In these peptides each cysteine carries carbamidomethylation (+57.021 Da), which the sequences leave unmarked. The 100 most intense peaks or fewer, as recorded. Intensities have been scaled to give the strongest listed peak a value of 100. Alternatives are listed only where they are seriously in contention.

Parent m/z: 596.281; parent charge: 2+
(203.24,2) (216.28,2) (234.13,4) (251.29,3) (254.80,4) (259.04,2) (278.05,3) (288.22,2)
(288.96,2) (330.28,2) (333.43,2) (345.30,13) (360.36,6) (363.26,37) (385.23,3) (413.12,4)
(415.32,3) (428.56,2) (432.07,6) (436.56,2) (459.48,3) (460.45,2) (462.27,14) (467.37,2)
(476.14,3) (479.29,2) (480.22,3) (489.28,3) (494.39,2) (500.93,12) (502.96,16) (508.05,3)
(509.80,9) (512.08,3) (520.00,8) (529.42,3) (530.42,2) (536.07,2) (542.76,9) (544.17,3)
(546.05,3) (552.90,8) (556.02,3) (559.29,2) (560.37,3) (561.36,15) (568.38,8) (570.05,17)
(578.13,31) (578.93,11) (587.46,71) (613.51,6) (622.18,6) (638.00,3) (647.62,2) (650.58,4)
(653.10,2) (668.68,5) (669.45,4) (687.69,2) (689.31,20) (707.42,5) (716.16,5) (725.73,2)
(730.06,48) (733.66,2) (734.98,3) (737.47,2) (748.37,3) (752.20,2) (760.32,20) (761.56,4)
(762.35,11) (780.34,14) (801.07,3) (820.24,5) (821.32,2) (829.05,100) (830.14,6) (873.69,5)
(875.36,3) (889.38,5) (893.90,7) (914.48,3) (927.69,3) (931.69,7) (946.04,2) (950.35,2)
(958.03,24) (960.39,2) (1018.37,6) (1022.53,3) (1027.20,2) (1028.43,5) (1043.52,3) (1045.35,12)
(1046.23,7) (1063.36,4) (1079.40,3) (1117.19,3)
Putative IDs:
1. (ac)-MEEAQVVESK [99%]
PTMs: acetylation on the N-terminus; Formula: C49H82N12O20S; Monoisotopic mass: 1190.5489 Da; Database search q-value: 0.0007; Protein: Deoxycytidine deaminase (Os03g0833900, B9F7G1); Position in protein: 1-10; Neutral mass: 1190.547 Da; Residues whose order the peaks leave open: none
Ions assigned: y2+ (234.13), y6++ (345.30), y3+ (363.26), b3+ (432.07), y4+ (462.27), y9-H2O++ (500.93), b4+ (502.96), y9++ (509.80), y5-NH3+ (544.17), y5+ (561.36), precursor-H2O++ (587.46), y6+ (689.31), b6+ (730.06), y7+ (760.32), b7+ (829.05), b7+ 13C (830.14), y8+ (889.38), y9+ (1018.37), b9-NH3+ (1028.43), b9+ (1045.35), b9+ 13C (1046.23)

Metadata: The sample material stems from Oryza sativa. Sample conditions: material: undifferentiated cultured cells; extract: tryptic digest; fraction: SCX flow-through. Cleavage enzyme: trypsin. Fragmentation: CID; instrument: LTQ Orbitrap. Fragment tolerance: 0.5 m/z.